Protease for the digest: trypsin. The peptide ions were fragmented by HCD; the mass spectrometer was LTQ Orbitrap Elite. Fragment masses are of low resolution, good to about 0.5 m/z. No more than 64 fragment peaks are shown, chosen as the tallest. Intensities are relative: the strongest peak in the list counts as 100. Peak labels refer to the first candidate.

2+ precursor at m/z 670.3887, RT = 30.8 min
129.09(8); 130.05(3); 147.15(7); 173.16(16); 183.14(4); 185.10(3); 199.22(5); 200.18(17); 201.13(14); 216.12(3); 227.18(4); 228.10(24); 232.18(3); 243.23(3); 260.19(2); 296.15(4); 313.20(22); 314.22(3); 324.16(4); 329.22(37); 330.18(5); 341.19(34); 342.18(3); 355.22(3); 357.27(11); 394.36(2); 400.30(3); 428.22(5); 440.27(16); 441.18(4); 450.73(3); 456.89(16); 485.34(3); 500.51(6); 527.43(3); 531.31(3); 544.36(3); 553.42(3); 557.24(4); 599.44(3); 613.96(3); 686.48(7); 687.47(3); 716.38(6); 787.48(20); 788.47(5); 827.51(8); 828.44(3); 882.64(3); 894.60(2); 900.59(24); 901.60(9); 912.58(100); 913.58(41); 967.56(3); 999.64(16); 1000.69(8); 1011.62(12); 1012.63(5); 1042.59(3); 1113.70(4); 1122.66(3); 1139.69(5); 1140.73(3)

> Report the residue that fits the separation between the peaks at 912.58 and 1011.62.
The separation is 99.04, consistent with valine (V) at residue mass 99.07.

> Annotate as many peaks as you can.
| m/z | ion |
|---|---|
| 232.18 | y2 +GR |
| 531.31 | y5 +SLV |
| 716.38 | y7 +GQ |
| 912.58 | y9 +PV |
| 456.89 | y9^2+ |
| 1011.62 | y10 +V |
| 1139.69 | y11 +Q |
| 201.13 | b2 +TV |
| 329.22 | b3 +Q |
| 428.22 | b4 +V |
| 313.20 | y3-H2O |
| 894.60 | y9-H2O |
| 1122.66 | y11-NH3 |
| 183.14 | b2-H2O |
| 173.16 | a2 |
| 400.30 | a4 |
| 913.58 | y9 13C |
| 1012.63 | y10 13C |
| 1140.73 | y11 13C |

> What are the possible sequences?
TVQVPVGQSLVGR, probability 99%

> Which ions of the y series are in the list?
y2, y5, y7, y9, y10 and y11.

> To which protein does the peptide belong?
ATP synthase subunit alpha (atpA, B8I577, Ruminiclostridium cellulolyticum), residues 97 to 109.